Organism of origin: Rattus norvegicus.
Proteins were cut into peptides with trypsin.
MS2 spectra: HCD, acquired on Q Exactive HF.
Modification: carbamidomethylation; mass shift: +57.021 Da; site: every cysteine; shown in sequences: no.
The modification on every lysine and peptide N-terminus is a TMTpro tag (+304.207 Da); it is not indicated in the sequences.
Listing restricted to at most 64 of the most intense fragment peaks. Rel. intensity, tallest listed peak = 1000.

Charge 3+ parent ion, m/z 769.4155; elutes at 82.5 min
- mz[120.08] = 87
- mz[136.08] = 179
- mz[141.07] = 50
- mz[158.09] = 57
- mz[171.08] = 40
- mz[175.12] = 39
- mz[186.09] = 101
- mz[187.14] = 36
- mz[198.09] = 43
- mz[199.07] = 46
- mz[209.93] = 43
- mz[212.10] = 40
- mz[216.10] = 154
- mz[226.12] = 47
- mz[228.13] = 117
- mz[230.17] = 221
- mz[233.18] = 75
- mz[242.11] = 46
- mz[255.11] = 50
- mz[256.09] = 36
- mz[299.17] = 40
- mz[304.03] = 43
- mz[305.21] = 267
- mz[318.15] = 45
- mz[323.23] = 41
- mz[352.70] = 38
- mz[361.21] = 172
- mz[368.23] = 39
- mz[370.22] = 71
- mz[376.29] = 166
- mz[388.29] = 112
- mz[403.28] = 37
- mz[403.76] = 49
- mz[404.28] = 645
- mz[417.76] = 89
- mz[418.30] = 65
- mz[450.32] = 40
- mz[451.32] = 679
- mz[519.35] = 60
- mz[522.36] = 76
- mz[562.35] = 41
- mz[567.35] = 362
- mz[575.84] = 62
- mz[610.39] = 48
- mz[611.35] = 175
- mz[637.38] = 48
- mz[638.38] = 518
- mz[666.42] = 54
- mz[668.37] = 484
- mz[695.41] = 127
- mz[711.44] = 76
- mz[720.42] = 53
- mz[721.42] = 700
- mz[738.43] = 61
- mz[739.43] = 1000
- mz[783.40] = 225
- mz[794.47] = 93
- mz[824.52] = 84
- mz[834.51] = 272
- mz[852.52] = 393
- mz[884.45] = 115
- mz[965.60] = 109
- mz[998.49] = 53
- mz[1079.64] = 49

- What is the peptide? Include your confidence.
  VYATILNAGTNTDGCK
Probability: 99%

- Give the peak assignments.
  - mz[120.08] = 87 [unassigned]
- mz[136.08] = 179 [imm. Y]
- mz[141.07] = 50 [unassigned]
- mz[158.09] = 57 [internal NA-CO]
- mz[171.08] = 40 [unassigned]
- mz[175.12] = 39 [unassigned]
- mz[186.09] = 101 [internal NA]
- mz[187.14] = 36 [unassigned]
- mz[198.09] = 43 [internal TN-H2O]
- mz[199.07] = 46 [unassigned]
- mz[209.93] = 43 [unassigned]
- mz[212.10] = 40 [unassigned]
- mz[216.10] = 154 [internal TN]
- mz[226.12] = 47 [unassigned]
- mz[228.13] = 117 [internal LN]
- mz[230.17] = 221 [unassigned]
- mz[233.18] = 75 [unassigned]
- mz[242.11] = 46 [unassigned]
- mz[255.11] = 50 [unassigned]
- mz[256.09] = 36 [unassigned]
- mz[299.17] = 40 [internal LNA]
- mz[304.03] = 43 [unassigned]
- mz[305.21] = 267 [cleaved tag]
- mz[318.15] = 45 [unassigned]
- mz[323.23] = 41 [unassigned]
- mz[352.70] = 38 [unassigned]
- mz[361.21] = 172 [unassigned]
- mz[368.23] = 39 [unassigned]
- mz[370.22] = 71 [unassigned]
- mz[376.29] = 166 [a1]
- mz[388.29] = 112 [unassigned]
- mz[403.28] = 37 [unassigned]
- mz[403.76] = 49 [unassigned]
- mz[404.28] = 645 [b1]
- mz[417.76] = 89 [unassigned]
- mz[418.30] = 65 [unassigned]
- mz[450.32] = 40 [unassigned]
- mz[451.32] = 679 [y1]
- mz[519.35] = 60 [unassigned]
- mz[522.36] = 76 [unassigned]
- mz[562.35] = 41 [unassigned]
- mz[567.35] = 362 [b2]
- mz[575.84] = 62 [unassigned]
- mz[610.39] = 48 [a3]
- mz[611.35] = 175 [y2]
- mz[637.38] = 48 [unassigned]
- mz[638.38] = 518 [b3]
- mz[666.42] = 54 [unassigned]
- mz[668.37] = 484 [y3]
- mz[695.41] = 127 [unassigned]
- mz[711.44] = 76 [a4]
- mz[720.42] = 53 [unassigned]
- mz[721.42] = 700 [b4-H2O]
- mz[738.43] = 61 [unassigned]
- mz[739.43] = 1000 [b4]
- mz[783.40] = 225 [y4]
- mz[794.47] = 93 [unassigned]
- mz[824.52] = 84 [a5]
- mz[834.51] = 272 [b5-H2O]
- mz[852.52] = 393 [b5]
- mz[884.45] = 115 [y5]
- mz[965.60] = 109 [b6]
- mz[998.49] = 53 [y6]
- mz[1079.64] = 49 [b7]

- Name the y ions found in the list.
  y1, y2, y3, y4, y5 and y6.